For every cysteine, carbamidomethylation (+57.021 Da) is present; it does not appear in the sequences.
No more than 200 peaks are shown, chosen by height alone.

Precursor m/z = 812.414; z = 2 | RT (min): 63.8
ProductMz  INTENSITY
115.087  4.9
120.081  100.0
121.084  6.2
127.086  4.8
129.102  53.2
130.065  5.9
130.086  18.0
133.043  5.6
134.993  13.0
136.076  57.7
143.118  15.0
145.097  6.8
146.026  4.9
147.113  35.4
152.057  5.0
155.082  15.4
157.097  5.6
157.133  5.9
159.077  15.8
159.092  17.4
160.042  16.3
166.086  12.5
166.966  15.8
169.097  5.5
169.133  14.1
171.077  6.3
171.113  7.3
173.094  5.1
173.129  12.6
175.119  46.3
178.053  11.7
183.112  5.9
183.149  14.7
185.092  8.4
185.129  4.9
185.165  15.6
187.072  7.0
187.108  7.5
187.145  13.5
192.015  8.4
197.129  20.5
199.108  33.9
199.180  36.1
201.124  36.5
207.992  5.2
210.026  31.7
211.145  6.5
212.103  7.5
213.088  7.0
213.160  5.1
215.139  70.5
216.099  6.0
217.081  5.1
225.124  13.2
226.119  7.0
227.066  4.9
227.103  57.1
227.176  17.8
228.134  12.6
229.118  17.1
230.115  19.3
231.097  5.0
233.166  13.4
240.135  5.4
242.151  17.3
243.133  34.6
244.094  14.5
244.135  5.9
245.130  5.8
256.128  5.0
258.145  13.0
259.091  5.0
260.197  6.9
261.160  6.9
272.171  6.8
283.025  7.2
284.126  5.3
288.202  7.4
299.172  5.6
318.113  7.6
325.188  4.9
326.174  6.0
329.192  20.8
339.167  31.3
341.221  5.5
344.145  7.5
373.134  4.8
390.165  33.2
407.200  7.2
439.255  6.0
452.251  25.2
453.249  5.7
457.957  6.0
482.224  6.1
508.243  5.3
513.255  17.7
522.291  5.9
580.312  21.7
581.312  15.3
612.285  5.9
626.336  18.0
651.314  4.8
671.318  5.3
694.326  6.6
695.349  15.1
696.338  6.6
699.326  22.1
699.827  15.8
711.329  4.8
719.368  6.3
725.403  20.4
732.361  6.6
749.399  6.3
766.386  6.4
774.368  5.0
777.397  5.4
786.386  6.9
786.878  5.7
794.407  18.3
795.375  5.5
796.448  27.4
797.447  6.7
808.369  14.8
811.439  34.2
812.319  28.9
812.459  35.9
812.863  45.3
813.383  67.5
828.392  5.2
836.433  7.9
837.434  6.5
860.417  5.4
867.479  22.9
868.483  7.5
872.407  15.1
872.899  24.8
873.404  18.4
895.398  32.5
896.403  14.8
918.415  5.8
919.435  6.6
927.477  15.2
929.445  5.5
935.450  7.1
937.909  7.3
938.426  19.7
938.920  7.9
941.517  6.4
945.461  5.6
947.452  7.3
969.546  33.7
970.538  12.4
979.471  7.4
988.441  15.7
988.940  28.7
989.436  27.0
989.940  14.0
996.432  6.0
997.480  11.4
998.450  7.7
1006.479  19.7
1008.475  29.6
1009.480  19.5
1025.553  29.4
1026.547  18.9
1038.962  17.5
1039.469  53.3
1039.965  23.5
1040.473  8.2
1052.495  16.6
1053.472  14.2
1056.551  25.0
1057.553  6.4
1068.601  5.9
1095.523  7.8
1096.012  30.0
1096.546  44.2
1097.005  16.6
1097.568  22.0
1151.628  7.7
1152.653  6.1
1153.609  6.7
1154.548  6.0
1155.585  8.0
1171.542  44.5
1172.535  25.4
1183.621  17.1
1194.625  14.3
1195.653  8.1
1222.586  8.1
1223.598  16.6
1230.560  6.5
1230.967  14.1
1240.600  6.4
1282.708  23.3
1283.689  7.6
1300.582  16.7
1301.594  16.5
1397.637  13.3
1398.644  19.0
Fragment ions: 129.102 y1-18; 130.086 y1-17; 136.076 imm Y; 147.113 y1; 159.092 imm W; 199.180 a2; 227.176 b2; 258.145 y2-18; 390.165 y3-17; 407.200 y3; 508.243 y4; 694.326 y5; 699.326 y11^2; 699.827 y11^2+i; 808.369 y6; 895.398 y7; 896.403 y7+i; 1008.475 y8; 1009.480 y8+i; 1171.542 y9; 1300.582 y10; 1301.594 y10+i; 1397.637 y11; 1398.644 y11+i
Match: ILPEYLSNWTMEK
Est. probability: 90%
Modified residues: none
Formula: C75H114N16O22S
Monoisotopic mass: 1622.8014 Da
Backbone bonds with an ion: 10 of 12
Source protein: Apoptosis-inducing factor 1, mitochondrial (AIFM1, O95831)
Protein positions: 343-355
Measured neutral mass: 1622.813 Da
Stretches of unproven order: M11-E12

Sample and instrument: organism=Homo sapiens. Sample conditions: material: dermis (de-epithelialized skin); extract: 0.5 M sodium chloride (loosely bound ECM fraction). Digestion was done with trypsin. Acquisition was done on Q Exactive.